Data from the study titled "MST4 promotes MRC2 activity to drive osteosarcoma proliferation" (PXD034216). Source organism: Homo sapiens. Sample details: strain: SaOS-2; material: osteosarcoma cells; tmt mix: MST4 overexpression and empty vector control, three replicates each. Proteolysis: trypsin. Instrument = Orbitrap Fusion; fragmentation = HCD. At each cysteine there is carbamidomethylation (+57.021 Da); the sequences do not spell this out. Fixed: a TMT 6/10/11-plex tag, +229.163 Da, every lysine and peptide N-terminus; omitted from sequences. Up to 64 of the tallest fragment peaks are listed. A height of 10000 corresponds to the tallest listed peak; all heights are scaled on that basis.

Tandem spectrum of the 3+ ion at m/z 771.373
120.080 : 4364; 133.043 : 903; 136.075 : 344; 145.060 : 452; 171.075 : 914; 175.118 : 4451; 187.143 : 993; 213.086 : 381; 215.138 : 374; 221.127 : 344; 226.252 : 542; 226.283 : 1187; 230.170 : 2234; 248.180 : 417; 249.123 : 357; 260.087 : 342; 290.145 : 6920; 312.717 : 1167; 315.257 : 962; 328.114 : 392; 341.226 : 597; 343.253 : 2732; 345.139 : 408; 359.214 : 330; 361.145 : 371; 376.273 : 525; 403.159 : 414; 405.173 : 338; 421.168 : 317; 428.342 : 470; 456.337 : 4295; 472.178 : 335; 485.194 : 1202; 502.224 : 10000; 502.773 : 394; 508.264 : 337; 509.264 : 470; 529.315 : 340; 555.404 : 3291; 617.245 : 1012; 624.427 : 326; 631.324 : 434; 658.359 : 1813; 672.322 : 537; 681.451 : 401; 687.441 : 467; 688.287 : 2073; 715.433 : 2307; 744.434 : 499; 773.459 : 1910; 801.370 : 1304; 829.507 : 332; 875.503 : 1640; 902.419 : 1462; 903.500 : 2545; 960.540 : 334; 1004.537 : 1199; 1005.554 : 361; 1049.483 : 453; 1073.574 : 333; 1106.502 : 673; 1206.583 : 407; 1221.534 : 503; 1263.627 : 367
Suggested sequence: LIVCGMTSN[+0.9840]GFTIADPDDR (confident)
PTMs: deamidation on N9; Molecular formula: C95[13C]4H159N24[15N]O34S2; Calculated mass: 2311.1027 Da; Backbone bonds with an ion: 17 of 18; Protein: RNA-binding protein RO60 (RO60, P10155); Residues: 496-514; Taxon: Homo sapiens; Neutral mass: 2311.097 Da; Stretches of unproven order: G5-M6
Explained peaks:
ion	m/z
y1	175.12
y2	290.15
y3	405.17
y4	502.22
y5	617.25
y6	688.29
y7	801.37
y8	902.42
y9	1049.48
y10	1106.50
y11	1221.53
b1	343.25
b2	456.34
b3	555.40
b4	715.43
b6	903.50
b7	1004.54
b10	1263.63
y4-NH3	485.19
b8-H2O	1073.57
a1	315.26
a2	428.34
a4	687.44
a6	875.50
int(TI-CO)	187.14
int(DP)	213.09
int(TI)	215.14
int(FT-CO)	221.13
int(FT)	249.12
int(SN[+0.9840]G)	260.09
int(DPD)	328.11
int(N[+0.9840]GFT)	421.17
imm F	120.08
imm C(cam)	133.04
tag ion	230.17